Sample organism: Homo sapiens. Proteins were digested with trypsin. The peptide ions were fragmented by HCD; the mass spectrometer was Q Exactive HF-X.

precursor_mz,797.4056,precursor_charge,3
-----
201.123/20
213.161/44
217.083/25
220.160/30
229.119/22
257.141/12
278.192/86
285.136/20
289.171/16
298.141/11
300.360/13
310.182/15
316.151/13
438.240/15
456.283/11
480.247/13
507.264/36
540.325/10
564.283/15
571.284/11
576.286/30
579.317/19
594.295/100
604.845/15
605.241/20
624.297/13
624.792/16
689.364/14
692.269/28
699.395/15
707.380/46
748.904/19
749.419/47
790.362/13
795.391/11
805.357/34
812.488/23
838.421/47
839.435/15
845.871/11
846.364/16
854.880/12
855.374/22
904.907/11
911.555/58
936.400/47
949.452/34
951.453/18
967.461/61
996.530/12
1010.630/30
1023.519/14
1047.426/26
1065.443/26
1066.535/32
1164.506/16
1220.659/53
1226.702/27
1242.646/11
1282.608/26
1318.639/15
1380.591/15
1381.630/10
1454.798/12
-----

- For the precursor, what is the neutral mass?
  The value is 2389.195 Da, the product of (m/z − 1.00728) and 3.

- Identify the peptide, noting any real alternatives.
  VLSK[+4.0251]PPEGVVSEVEMLSS[+79.9663]QER[+6.0201] (confident)

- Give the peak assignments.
  * 594.295 = y5-98
* 967.461 = y8-98
* 911.555 = b9
* 936.400 = y7
* 838.421 = y7-98
* 707.380 = y6-98
* 213.161 = b2
* 507.264 = y4-98
* 805.357 = y6
* 1066.535 = y9-98
* 220.160 = int SK[+4.0251]
* 1010.630 = b10
* 692.269 = y5
* 1226.702 = b12
* 1047.426 = y8-18
* 1282.608 = y11-98
* 1065.443 = y8
* 217.083 = int SE
* 812.488 = b8
* 229.119 = int EV
* 605.241 = y4
* 201.123 = int LS
* 579.317 = int PPEGVV
* 1164.506 = y9
* 604.845 = b12-18^2
* 438.240 = y3
* 1380.591 = y11
* 310.182 = y2
* 480.247 = int PPEGV
* 316.151 = int VSE
* 1454.798 = b14
* 298.141 = int VSE-18
* 456.283 = b9^2
* 540.325 = b11-18^2

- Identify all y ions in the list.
  y2, y3, y4, y5, y6, y7, y8, y9 and y11.